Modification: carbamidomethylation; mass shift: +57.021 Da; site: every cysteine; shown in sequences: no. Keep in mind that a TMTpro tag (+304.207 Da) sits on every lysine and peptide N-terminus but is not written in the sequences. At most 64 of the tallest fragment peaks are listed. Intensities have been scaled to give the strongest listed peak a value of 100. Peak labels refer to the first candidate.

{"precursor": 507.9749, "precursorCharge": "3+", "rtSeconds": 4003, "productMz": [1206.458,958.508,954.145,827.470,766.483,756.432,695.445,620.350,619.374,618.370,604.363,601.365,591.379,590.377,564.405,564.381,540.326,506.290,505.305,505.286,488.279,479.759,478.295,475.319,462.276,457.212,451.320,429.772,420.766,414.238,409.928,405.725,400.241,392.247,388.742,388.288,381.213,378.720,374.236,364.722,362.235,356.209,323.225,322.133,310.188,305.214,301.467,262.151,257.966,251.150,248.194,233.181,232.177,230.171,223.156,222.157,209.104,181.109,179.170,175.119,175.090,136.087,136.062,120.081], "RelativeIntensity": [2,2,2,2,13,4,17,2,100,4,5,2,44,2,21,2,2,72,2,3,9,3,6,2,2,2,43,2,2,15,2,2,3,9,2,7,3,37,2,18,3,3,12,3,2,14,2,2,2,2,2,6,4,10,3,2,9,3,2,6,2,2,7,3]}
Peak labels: y(1) +K 451.320, y(2) +I 564.405, y(3) +M 695.445, y(4) +A 766.483, b(1) +S 392.247, b(2) +N 506.290, b(3) +L 619.374, b(4) +H 756.432, b(4)^2 378.720, b(5) +A 827.470, b(5)^2 414.238, b(6) +M 958.508, b(6)^2 479.759, b(2)-18 488.279, b(3)-18 601.365, b(5)-17^2 405.725, a(2) 478.295, a(3) 591.379, internal HA-28 181.109, internal HA 209.104, internal LH-28 223.156, internal LH 251.150, whole tag 305.214
Proposed sequence: SNLHAMIK (0.99)
Mods: only the fixed ones
Mass error: +2.3 ppm
Bond coverage: 7 of 7
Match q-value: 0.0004
Taxon: Mus musculus
Observed mass: 1520.903 Da
Residues whose order the peaks leave open: none

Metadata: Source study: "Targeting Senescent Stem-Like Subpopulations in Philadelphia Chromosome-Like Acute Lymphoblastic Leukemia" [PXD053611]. The sample derives from Mus musculus. Experimental condition: run type: fraction series; material: leukemia cells from xenograft; health: CRLF2-rearranged Ph-like B-cell acute lymphoblastic leukemia; treatment: ruxolitinib in vivo; extract: TiO2 phosphopeptide enrichment; mixed channels: ruxolitinib 0, 3, 7, 28, 56 days in two xenograft models; fraction: 17. Cleaved with trypsin. Setup: Q Exactive HF, HCD.